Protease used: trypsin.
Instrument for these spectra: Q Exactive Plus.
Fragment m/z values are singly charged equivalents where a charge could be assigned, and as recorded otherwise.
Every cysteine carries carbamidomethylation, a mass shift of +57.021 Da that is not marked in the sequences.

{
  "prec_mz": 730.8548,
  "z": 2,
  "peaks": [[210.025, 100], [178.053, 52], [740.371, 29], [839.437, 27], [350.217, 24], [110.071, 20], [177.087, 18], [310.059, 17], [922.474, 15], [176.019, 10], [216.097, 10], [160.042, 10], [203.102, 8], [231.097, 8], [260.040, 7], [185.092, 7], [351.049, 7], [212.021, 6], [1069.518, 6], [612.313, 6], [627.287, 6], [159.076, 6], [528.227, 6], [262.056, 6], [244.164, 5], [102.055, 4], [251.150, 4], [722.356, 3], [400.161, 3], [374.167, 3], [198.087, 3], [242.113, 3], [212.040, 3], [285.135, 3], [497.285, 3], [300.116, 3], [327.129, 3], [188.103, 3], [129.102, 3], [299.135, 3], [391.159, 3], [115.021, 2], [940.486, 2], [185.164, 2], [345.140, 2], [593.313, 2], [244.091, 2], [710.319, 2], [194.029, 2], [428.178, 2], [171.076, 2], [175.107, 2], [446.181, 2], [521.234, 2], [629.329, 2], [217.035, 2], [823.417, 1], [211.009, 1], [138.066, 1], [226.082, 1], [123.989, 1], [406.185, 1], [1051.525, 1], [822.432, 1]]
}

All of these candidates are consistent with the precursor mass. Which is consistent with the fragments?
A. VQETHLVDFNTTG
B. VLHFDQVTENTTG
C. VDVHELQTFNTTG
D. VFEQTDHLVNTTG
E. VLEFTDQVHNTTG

B, namely VLHFDQVTENTTG.

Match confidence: almost certain
Explained peaks:
177.087 y2
350.217 b3
497.285 b4
612.313 b5
740.371 b6
839.437 b7
940.486 b8
1069.518 b9
159.076 y2-H2O
374.167 y4-H2O
722.356 b6-H2O
922.474 b8-H2O
1051.525 b9-H2O
185.164 a2
327.129 TEN-H2O internal
345.140 TEN internal
391.159 FDQ internal
400.161 HFD internal
102.055 Imm-E
110.071 Imm-H